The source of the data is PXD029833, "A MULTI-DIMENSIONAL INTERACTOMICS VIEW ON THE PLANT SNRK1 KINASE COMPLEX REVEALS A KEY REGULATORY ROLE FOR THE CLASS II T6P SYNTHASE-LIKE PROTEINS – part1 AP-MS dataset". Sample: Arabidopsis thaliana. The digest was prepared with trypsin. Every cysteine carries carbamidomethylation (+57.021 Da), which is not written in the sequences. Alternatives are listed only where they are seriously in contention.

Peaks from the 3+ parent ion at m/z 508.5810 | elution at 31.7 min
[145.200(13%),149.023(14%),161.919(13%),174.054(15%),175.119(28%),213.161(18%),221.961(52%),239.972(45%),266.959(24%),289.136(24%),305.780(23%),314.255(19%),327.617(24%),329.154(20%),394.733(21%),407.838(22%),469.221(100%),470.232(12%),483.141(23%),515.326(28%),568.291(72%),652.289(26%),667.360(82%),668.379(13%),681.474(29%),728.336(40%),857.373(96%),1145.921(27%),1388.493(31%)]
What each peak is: 175.12 (y1) | 469.22 (y3) | 568.29 (y4) | 667.36 (y5) | 329.15 (b3) | 728.34 (b8) | 857.37 (b9) | 289.14 (y2-NH3)
Best candidate: N(+0.98)GRPSGSAEVVYMR
How sure: 85%
Modifications: deamidation on N1
Formula: C63H102N20O22S
Monoisotopic mass: 1522.7198 Da
Backbone bonds with an ion: 6 of 13
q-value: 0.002
Stretches of unproven order: N1-R3, P4-A8, Y12-M13